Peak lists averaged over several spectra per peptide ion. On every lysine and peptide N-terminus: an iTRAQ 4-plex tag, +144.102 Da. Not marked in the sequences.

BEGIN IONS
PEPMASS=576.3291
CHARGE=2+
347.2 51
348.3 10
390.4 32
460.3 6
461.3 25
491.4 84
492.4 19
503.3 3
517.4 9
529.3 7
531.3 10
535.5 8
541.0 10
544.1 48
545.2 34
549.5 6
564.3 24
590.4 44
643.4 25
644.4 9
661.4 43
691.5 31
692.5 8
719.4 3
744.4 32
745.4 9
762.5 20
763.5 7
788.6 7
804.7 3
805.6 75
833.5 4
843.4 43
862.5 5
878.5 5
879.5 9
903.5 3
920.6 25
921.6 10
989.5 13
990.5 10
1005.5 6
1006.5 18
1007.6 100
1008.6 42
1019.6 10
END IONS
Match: SDNTVTVK
Reliability: near certain
Modified residues: only the fixed ones; Chemical formula: C43[13C]6H86N12[15N]2O17; Calculated mass: 1150.6437 Da; Explained intensity: 59%
Assigned peaks:
347.2 → b2
390.4 → y2
461.3 → b3
491.4 → y3
492.4 → y3 M+1
590.4 → y4
643.4 → b5-H2O
661.4 → b5
691.5 → y5
692.5 → y5 M+1
744.4 → b6-H2O
762.5 → b6
763.5 → b6 M+1
788.6 → y6-NH3
805.6 → y6
833.5 → a7
843.4 → b7-H2O
903.5 → y7-NH3
920.6 → y7
921.6 → y7 M+1

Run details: Derived from Arabidopsis thaliana. The method of fragmentation was CID. Fragment m/z values are accurate only to about 0.5.